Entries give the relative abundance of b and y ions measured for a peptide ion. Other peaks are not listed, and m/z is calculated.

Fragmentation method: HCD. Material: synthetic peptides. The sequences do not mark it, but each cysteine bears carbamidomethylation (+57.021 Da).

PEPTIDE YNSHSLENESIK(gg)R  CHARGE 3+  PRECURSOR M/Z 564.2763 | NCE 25
1. m/z 175.119, Int. 0.12 (y1)
2. m/z 265.674, Int. 0.04 (y3 2+)
3. m/z 278.114, Int. 0.08 (b2)
4. m/z 309.190, Int. 0.11 (y4 2+)
5. m/z 365.146, Int. 0.03 (b3)
6. m/z 373.711, Int. 0.04 (y5 2+)
7. m/z 416.185, Int. 0.06 (b7 2+)
8. m/z 417.257, Int. 0.36 (y2)
9. m/z 430.733, Int. 0.09 (y6 2+)
10. m/z 473.207, Int. 0.20 (b8 2+)
11. m/z 502.204, Int. 0.03 (b4)
12. m/z 530.341, Int. 0.40 (y3)
13. m/z 537.728, Int. 0.30 (b9 2+)
14. m/z 581.244, Int. 0.10 (b10 2+)
15. m/z 589.237, Int. 0.04 (b5)
16. m/z 617.373, Int. 1.00 (y4)
17. m/z 663.842, Int. 0.07 (y10 2+)
18. m/z 707.358, Int. 0.18 (y11 2+)
19. m/z 746.416, Int. 0.23 (y5)
20. m/z 758.855, Int. 0.03 (b12 2+)
21. m/z 764.379, Int. 0.14 (y12 2+)
22. m/z 831.363, Int. 0.26 (b7)
23. m/z 860.458, Int. 0.14 (y6)
24. m/z 945.406, Int. 0.17 (b8)
25. m/z 989.501, Int. 0.02 (y7)
26. m/z 1074.449, Int. 0.10 (b9)
27. m/z 1161.481, Int. 0.05 (b10)

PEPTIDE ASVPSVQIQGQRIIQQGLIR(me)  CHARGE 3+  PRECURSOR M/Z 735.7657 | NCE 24
1. m/z 159.076, Int. 0.02 (b2)
2. m/z 258.145, Int. 0.02 (b3)
3. m/z 648.399, Int. 0.03 (y11 2+)
4. m/z 712.428, Int. 0.05 (y12 2+)
5. m/z 768.970, Int. 0.05 (y13 2+)
6. m/z 833.000, Int. 0.11 (y14 2+)
7. m/z 882.534, Int. 0.03 (y15 2+)
8. m/z 926.050, Int. 0.08 (y16 2+)
9. m/z 974.576, Int. 1.00 (y17 2+)
10. m/z 1024.110, Int. 0.03 (y18 2+)

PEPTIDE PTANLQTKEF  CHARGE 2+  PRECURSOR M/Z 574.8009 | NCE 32
1. m/z 166.086, Int. 0.82 (y1)
2. m/z 199.108, Int. 0.91 (b2)
3. m/z 384.188, Int. 0.72 (b4)
4. m/z 423.224, Int. 0.68 (y3)
5. m/z 492.261, Int. 0.76 (b9 2+)
6. m/z 497.272, Int. 0.43 (b5)
7. m/z 524.271, Int. 0.59 (y4)
8. m/z 625.330, Int. 0.34 (b6)
9. m/z 652.330, Int. 0.39 (y5)
10. m/z 726.378, Int. 0.28 (b7)
11. m/z 879.457, Int. 0.52 (y7)
12. m/z 950.494, Int. 1.00 (y8)
13. m/z 1051.542, Int. 0.57 (y9)

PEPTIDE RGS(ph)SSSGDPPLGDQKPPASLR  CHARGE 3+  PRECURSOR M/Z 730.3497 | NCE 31
1. m/z 175.119, Int. 0.03 (y1)
2. m/z 214.130, Int. 0.02 (b2)
3. m/z 320.692, Int. 0.09 (y6 2+)
4. m/z 381.128, Int. 0.01 (b3)
5. m/z 384.740, Int. 0.02 (y7 2+)
6. m/z 448.769, Int. 0.03 (y8 2+)
7. m/z 456.166, Int. 0.07 (b9 2+)
8. m/z 504.693, Int. 0.04 (b10 2+)
9. m/z 534.793, Int. 0.04 (y10 2+)
10. m/z 543.325, Int. 0.07 (y5)
11. m/z 639.862, Int. 0.09 (y12 2+)
12. m/z 640.378, Int. 0.75 (y6)
13. m/z 688.388, Int. 1.00 (y13 2+)
14. m/z 768.473, Int. 0.07 (y7)
15. m/z 814.273, Int. 0.52 (b8)
16. m/z 896.531, Int. 0.05 (y8)
17. m/z 911.325, Int. 0.04 (b9)
18. m/z 1011.558, Int. 0.03 (y9)
19. m/z 1068.580, Int. 0.10 (y10)
20. m/z 1121.462, Int. 0.03 (b11)
21. m/z 1178.484, Int. 0.01 (b12)
22. m/z 1181.664, Int. 0.04 (y11)
23. m/z 1278.716, Int. 0.03 (y12)
24. m/z 1293.511, Int. 0.03 (b13)
25. m/z 1421.569, Int. 0.02 (b14)

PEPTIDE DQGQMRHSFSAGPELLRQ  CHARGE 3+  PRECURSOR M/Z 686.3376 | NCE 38
1. m/z 147.076, Int. 1.00 (y1)
2. m/z 244.093, Int. 0.33 (b2)
3. m/z 301.114, Int. 0.08 (b3)
4. m/z 303.178, Int. 0.08 (y2)
5. m/z 378.224, Int. 0.13 (y6 2+)
6. m/z 416.262, Int. 0.09 (y3)
7. m/z 427.190, Int. 0.17 (b7 2+)
8. m/z 470.706, Int. 0.18 (b8 2+)
9. m/z 529.346, Int. 0.31 (y4)
10. m/z 587.757, Int. 0.06 (b10 2+)
11. m/z 658.388, Int. 0.25 (y5)
12. m/z 716.314, Int. 0.14 (b6)
13. m/z 749.400, Int. 0.08 (y13 2+)
14. m/z 755.441, Int. 0.46 (y6)
15. m/z 764.833, Int. 0.05 (b14 2+)
16. m/z 812.462, Int. 0.47 (y7)
17. m/z 814.920, Int. 0.09 (y14 2+)
18. m/z 853.373, Int. 0.08 (b7)
19. m/z 883.500, Int. 0.24 (y8)
20. m/z 907.460, Int. 0.32 (y16 2+)
21. m/z 970.532, Int. 0.31 (y9)
22. m/z 1117.600, Int. 0.08 (y10)
23. m/z 1204.632, Int. 0.05 (y11)